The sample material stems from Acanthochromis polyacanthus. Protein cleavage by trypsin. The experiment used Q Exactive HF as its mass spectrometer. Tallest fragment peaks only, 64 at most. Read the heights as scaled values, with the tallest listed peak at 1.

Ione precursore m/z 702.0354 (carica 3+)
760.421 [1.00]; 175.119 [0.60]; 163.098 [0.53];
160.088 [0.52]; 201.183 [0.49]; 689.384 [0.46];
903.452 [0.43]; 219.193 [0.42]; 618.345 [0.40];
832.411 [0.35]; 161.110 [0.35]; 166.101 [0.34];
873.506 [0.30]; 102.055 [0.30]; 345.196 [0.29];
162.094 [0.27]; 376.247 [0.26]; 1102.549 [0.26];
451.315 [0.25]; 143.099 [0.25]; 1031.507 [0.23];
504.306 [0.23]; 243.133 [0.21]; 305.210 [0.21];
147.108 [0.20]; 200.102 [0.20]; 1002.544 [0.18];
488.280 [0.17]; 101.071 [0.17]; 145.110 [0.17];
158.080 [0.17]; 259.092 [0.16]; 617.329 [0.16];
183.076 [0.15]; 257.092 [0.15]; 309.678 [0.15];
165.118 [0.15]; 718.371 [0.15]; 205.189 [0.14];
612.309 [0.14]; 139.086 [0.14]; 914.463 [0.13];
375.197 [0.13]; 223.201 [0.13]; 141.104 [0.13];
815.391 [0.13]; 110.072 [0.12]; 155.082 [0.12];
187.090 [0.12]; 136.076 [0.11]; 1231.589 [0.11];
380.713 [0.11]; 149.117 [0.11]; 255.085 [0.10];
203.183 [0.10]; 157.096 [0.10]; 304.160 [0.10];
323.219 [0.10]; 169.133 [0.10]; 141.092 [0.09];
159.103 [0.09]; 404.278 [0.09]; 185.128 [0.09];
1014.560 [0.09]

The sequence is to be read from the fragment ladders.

Converting the precursor at m/z 702.0354 (3+) to neutral mass gives 2103.084 Da.

y-ion ladder, read starting at the C-terminus, from H2O plus a proton (19.018):
y1 175.119: +156.101 = R
y2 304.160: +129.041 = E
y3 375.197: +71.037 = A
y4 488.280: +113.083 = L/I
y5 617.329: +129.049 = E
y6 718.371: +101.042 = T
y7 832.411: +114.040 = N
y8 903.452: +71.041 = A
y9 1031.507: +128.055 = Q
y10 1102.549: +71.042 = A
y11 1231.589: +129.040 = E
MH+ - last y ion: 872.50 = a gap that this step does not resolve

b series read N-terminus first; origin at a proton (1.007):
b1 376.247: +375.240 = A with the terminal +304.21
b2 504.306: +128.059 = Q
b3 618.345: +114.039 = N
b4 689.384: +71.039 = A
b5 760.421: +71.037 = A
b6 873.506: +113.085 = L/I
b7 1002.544: +129.038 = E

It matches (itraq8)-AQNAALEAQANTELAER, which is 2103.086 Da by calculation. The steps do not tell L from I, so the letters chosen there are not shown by the ladders.

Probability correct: 99%
Peak annotations: immonium Q 101.071; immonium E 102.055; y1 175.119; y2 304.160; tag ion 305.210; y3 375.197; b1 376.247; y4 488.280; b2 504.306; y5 617.329; b3 618.345; b4 689.384; y6 718.371; b5 760.421; y7-17 815.391; y7 832.411; b6 873.506; y8 903.452; b7 1002.544; y9 1031.507; y10 1102.549; y11 1231.589